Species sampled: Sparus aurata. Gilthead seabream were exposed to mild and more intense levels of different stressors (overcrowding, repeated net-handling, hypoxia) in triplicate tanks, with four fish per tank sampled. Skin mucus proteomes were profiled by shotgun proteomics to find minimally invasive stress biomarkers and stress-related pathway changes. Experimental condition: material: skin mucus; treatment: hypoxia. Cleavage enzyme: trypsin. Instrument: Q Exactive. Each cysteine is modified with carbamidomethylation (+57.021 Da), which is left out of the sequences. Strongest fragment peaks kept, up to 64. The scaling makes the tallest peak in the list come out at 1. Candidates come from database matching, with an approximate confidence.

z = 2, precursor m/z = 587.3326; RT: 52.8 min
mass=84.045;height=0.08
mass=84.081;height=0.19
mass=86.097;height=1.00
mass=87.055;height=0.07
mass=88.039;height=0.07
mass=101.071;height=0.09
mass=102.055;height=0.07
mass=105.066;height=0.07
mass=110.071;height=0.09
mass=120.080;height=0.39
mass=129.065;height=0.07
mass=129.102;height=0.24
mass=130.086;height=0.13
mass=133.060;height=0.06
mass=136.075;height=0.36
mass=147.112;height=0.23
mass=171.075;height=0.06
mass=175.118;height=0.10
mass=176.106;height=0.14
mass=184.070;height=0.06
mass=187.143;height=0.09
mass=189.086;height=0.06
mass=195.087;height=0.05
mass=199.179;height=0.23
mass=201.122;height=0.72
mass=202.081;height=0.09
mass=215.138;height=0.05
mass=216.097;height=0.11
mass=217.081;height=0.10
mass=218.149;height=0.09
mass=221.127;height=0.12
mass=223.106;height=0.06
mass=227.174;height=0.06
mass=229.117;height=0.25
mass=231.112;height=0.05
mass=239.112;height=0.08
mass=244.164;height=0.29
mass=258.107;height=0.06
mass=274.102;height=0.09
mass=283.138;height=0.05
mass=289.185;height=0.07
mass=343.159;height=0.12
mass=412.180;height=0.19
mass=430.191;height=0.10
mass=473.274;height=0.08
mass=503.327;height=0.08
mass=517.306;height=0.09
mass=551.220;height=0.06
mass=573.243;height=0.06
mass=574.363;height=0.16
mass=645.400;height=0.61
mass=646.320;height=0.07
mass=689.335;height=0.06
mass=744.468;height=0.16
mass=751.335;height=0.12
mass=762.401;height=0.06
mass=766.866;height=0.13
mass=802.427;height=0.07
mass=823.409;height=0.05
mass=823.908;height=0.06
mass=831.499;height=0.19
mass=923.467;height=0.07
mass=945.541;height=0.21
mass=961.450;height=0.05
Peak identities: 147.112 [y1 +K], 503.327 [y4 +SLR], 574.363 [y5 +A], 645.400 [y6 +A], 744.468 [y7 +V], 831.499 [y8 +S], 945.541 [y9 +N], 473.274 [y9^2], 229.117 [b2 +DI], 343.159 [b3 +N], 430.191 [b4 +S], 129.102 [y1-H2O], 130.086 [y1-NH3], 412.180 [b4-H2O], 88.039 [a1], 201.122 [a2], 184.070 [internal NS-H2O], 202.081 [internal NS], 84.081 [Imm-K-NH3], 86.097 [Imm-L/I], 87.055 [Imm-N]
Putative IDs:
- DINSVAASLRK (99%)
Chemical formula: C49H88N16O17
Theoretical neutral mass: 1172.6513 Da
Precursor mass error: -0.6 ppm
Bonds covered: 7 of 10
Measured neutral mass: 1172.651 Da